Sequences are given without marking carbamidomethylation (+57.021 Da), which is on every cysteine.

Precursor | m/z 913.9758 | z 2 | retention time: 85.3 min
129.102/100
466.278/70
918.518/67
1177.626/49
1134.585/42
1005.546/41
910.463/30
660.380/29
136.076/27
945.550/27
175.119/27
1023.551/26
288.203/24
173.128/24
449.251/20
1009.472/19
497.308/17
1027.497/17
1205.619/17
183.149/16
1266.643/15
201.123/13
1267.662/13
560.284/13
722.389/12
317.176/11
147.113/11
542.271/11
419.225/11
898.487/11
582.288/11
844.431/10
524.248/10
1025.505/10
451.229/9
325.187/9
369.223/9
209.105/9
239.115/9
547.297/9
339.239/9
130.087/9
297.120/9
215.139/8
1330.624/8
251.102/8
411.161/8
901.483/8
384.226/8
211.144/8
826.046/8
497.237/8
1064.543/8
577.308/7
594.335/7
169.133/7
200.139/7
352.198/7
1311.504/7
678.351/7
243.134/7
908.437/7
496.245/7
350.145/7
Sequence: SAKPIPM(+15.99)STPQLHTVGF, probability 90%
Modifications: oxidation on M7
Calculated monoisotopic mass: 1825.9397 Da
Explained intensity: 9%
Bond coverage: 4 of 16
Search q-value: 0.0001
Species: Schistosoma mansoni
Order not shown by the fragments: S1-P4, P6-T9, P10-L12, H13-F17
Assigned peaks:
384.23 b4
497.31 b5
542.27 y5-H2O
560.28 y5
898.49 y8
1266.64 y12-CH4SO
1267.66 b12
1330.62 y12

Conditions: The sample originates from Schistosoma mansoni. Sample conditions: material: male head; time: adult, 45 days after mouse infection; sex: male. The protease here was trypsin.